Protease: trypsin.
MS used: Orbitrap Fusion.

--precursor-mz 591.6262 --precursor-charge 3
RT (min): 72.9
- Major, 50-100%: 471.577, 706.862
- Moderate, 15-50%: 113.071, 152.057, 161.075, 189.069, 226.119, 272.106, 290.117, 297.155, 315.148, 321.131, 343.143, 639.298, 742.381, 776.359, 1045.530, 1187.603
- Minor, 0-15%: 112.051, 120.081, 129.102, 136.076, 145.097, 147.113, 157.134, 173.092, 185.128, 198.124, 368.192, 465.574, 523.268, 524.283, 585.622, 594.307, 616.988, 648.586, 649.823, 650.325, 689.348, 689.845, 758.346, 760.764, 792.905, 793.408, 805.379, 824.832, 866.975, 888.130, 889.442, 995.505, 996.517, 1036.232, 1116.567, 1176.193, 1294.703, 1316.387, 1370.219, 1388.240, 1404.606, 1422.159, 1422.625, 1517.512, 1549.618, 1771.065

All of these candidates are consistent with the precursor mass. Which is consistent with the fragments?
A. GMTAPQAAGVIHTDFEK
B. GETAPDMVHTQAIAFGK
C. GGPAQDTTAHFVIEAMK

Option A. Count the b and y ions that match: 14 for A, 1 for B and 2 for C.

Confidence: 99%
Assigned peaks:
ion	m/z
y13++	706.862
internal PQ	226.119
b3-H2O	272.106
y11	1187.603
a2	161.075
b4-H2O	343.143
y6	776.359
b3	290.117
internal APQ	297.155
y9	1045.530
y14++	742.381
y5	639.298
b2	189.069
y10	1116.567
y12-NH3++ 13C	650.325
internal APQA	368.192
y12-NH3++	649.823
y7	889.442
y11++	594.307
y1	147.113
y1-H2O	129.102
internal PQ-CO	198.124
precursor-H2O+++	585.622
F immonium	120.081
y15++ 13C	793.408
internal PQAAGV	524.283
internal TA	173.092
internal TA-CO	145.097
y15++	792.905
y6-H2O	758.346
y9++	523.268